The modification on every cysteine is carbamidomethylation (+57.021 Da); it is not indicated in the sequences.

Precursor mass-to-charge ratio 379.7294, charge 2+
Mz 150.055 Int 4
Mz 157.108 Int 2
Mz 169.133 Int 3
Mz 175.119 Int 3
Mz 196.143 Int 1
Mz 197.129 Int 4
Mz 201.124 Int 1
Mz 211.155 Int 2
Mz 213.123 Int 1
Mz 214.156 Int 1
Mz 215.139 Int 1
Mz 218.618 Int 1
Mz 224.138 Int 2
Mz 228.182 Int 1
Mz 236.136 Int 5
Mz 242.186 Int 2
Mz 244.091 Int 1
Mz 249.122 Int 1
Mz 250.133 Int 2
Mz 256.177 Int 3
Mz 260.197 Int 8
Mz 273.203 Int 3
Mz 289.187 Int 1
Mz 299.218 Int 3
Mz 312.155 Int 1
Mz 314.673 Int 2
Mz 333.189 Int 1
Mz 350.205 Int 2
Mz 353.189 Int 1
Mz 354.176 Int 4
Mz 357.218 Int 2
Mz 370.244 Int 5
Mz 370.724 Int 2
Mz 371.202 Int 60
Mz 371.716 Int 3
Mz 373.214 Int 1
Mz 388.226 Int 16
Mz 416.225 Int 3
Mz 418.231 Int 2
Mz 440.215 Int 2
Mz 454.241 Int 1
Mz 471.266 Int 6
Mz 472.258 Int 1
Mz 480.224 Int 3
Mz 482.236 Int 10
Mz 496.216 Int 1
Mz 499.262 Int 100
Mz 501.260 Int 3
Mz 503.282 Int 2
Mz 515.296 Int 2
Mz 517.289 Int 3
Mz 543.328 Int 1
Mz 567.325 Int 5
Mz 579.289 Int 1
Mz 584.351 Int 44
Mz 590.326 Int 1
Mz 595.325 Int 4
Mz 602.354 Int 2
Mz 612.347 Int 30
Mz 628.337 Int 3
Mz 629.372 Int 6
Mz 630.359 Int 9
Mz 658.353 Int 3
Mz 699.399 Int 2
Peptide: RVDAGIK (prob. 98%)
Mass error: -0.5 ppm; Source protein: Uncharacterized protein LOC104229932 (LOC104229932, A0A1U7WQV5); Position in protein: 732-738; Measured neutral mass: 757.444 Da; Stretches of unproven order: A4-G5
Fragment assignments: y2 (260.197), y5 (503.282), y6 (602.354), b2 (256.177), b3 (371.202), b5 (499.262), b5^2+ (250.133), b6 (612.347), y2-H2O (242.186), y4-H2O (370.244), b3-H2O (353.189), b3-NH3 (354.176), b5-NH3 (482.236), b6-NH3 (595.325), a2 (228.182), a5 (471.266), a6 (584.351), p-H2O^2+ (370.724), DAG internal (244.091)

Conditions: Taxonomy: Nicotiana benthamiana. Digestion protease: trypsin. Spectra were acquired by HCD fragmentation; the instrument was Q Exactive.